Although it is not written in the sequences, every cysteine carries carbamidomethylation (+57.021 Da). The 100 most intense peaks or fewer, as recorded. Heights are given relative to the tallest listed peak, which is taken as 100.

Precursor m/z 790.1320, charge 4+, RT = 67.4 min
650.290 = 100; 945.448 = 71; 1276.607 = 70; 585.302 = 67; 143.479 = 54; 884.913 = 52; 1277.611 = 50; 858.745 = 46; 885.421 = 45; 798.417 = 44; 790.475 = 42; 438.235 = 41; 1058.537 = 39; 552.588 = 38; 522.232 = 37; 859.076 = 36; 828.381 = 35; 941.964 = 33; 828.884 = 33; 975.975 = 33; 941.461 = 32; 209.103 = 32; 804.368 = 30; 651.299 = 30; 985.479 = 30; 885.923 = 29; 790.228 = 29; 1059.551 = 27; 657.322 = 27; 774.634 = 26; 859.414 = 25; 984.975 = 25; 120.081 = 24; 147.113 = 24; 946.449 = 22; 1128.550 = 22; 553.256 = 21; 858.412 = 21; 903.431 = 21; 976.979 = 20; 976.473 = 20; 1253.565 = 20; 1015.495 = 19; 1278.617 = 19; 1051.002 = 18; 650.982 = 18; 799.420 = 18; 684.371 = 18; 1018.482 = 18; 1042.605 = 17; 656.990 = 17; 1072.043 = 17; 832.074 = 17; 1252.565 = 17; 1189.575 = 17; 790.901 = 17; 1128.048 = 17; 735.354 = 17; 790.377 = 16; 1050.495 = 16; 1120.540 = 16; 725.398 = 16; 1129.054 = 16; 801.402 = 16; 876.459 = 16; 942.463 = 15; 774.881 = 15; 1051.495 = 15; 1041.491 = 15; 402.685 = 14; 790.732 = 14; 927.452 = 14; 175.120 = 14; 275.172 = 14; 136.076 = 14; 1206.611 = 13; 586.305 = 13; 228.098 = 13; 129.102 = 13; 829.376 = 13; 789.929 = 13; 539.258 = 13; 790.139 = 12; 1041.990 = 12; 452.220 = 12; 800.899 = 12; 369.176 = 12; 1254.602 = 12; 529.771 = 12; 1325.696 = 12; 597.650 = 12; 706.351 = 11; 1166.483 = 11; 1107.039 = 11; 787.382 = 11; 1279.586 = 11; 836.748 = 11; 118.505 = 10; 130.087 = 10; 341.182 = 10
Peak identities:
  120.081 imm. F
  129.102 y1-H2O
  130.087 y1-NH3
  136.076 imm. Y
  147.113 y1
  209.103 b2
  275.172 y2
  369.176 internal PGVD
  402.685 b8²⁺
  438.235 y3
  452.220 b9²⁺
  522.232 b5
  529.771 y8²⁺
  552.588 b15³⁺
  585.302 y4
  586.305 y4 iso1
  650.290 b6
  651.299 b6 iso1
  656.990 b18³⁺
  657.322 b18³⁺ iso1
  684.371 y5
  787.382 b21³⁺
  790.139 precursor⁴⁺
  798.417 y6
  799.420 y6 iso1
  804.368 b8
  828.381 b15²⁺
  828.884 b15²⁺ iso1
  836.748 y21³⁺
  858.412 b23³⁺
  858.745 b23³⁺ iso1
  859.076 b23³⁺ iso2
  859.414 b23³⁺ iso3
  884.913 b16²⁺
  885.421 b16²⁺ iso1
  885.923 b16²⁺ iso2
  903.431 b9
  941.461 b17²⁺
  941.964 b17²⁺ iso1
  942.463 b17²⁺ iso2
  945.448 y7
  946.449 y7 iso1
  975.975 b18-H2O²⁺
  976.473 b18-H2O²⁺ iso1
  976.979 b18-H2O²⁺ iso2
  984.975 b18²⁺
  985.479 b18²⁺ iso1
  1050.495 b19²⁺
  1051.002 b19²⁺ iso1
  1058.537 y8
  1107.039 b20²⁺
  1128.048 y18²⁺
  1128.550 y18²⁺ iso1
  1129.054 y18²⁺ iso2
  1189.575 y9
  1252.565 b12
  1253.565 b12 iso1
  1276.607 y10
  1277.611 y10 iso1
  1278.617 y10 iso2
  1325.696 y11-CH4SO
Proposed peptide: HAPTDQPGVDAYKQM(ox)LISMLM(ox)NVFYQK (0.99)
Chemical formula: C140H217N35O42S3; Calculated monoisotopic mass: 3156.5082 Da; Precursor mass error: -3.0 ppm; Explained intensity: 71%; Backbone bonds with an ion: 18 of 26; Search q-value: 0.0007; Protein: Condensin complex subunit capg-1 (capg-1, G5EFJ4); Stretches of unproven order: H1-A2, P3-D5, P7-G8, D10-Y12, K13-M15

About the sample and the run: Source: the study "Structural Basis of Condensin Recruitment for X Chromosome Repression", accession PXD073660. The sample was prepared from Caenorhabditis elegans. The sample: treatment: BS3 cross-linking; dose: 0.5 mM BS3; extract: in-gel trypsin digest of cross-linked bands. The peptides come from proteins digested with trypsin. The mass spectrometer used for acquisition was Orbitrap Ascend.